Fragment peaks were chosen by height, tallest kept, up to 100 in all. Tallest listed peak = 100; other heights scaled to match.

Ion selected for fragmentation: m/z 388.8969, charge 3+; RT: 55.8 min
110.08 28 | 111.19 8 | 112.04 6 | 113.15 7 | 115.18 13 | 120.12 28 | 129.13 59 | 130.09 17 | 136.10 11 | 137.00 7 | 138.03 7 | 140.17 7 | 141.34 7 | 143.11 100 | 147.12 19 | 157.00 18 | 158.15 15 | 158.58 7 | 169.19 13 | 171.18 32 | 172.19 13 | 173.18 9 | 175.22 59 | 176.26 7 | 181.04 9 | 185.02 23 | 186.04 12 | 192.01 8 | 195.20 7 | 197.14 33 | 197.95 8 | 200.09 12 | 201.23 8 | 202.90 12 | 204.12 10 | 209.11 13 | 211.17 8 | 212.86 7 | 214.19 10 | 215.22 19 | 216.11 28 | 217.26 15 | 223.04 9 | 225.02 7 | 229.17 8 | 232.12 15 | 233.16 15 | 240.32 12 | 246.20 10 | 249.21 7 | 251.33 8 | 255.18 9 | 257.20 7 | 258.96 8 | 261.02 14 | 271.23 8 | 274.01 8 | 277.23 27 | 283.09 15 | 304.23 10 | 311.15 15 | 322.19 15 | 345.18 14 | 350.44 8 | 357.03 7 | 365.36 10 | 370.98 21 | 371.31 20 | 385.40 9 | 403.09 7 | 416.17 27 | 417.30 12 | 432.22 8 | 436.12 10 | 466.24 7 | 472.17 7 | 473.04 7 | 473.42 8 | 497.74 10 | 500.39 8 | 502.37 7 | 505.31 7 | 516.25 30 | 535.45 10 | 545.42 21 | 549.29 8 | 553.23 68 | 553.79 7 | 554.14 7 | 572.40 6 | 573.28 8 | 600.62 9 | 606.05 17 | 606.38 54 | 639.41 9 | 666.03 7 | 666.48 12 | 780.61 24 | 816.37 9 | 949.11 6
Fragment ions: 175.22 = y1, 232.12 = y2, 345.18 = y3, 416.17 = y4, 553.23 = y5, 277.23 = y5++, 666.48 = y6, 780.61 = y7, 171.18 = b2, 385.40 = b4, 214.19 = y2-H2O, 143.11 = a2, 110.08 = immonium H
Possible peptides:
#1 AVLTNIHALGR | confident
Modified residues: none | Monoisotopic mass: 1163.6775 Da | Mass error: -7.4 ppm | Explained intensity: 28% | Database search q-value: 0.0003 | Source protein: Calponin-homology (CH) domain-containing protein (AB1Y20_000611, A0AB34K6B8)

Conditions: The biological source of the sample is Prymnesium parvum. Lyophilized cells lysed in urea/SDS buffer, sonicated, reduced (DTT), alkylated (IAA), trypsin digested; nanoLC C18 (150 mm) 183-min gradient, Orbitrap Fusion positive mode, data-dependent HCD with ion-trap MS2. Experimental condition: strain: 12B1; material: lyophilized cell pellet; extract: tryptic peptides (urea/SDS lysate). Proteins were proteolysed with trypsin. For these measurements the instrument was Orbitrap Fusion and fragmentation was done by HCD. Fragment tolerance: 0.5 m/z.